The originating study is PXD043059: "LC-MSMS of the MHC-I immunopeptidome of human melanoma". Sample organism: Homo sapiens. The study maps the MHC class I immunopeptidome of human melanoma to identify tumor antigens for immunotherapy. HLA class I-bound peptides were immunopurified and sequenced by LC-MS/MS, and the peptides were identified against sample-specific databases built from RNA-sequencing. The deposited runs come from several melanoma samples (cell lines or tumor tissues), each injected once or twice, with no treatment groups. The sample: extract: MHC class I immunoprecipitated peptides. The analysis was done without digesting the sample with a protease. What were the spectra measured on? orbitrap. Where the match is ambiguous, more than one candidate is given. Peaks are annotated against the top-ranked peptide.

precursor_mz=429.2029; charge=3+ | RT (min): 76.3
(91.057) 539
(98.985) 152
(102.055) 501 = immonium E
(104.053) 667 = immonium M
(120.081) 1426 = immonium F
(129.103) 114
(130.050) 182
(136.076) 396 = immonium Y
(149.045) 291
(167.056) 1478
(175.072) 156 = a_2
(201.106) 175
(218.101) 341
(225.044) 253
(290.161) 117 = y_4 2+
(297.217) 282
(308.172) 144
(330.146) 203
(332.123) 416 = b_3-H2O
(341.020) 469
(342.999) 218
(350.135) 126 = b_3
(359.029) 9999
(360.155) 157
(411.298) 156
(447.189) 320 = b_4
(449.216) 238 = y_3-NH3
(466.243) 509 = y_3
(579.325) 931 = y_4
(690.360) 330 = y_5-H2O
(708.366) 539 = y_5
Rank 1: DSFPMEIRQY 99%
Mods: none
Elemental formula: C57H84N14O18S
Calculated mass: 1284.5809 Da
Explained intensity: 31%
Bond coverage: 5 of 9
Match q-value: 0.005
Species: Homo sapiens
Residues whose order the peaks leave open: D1-F3, R8-Y10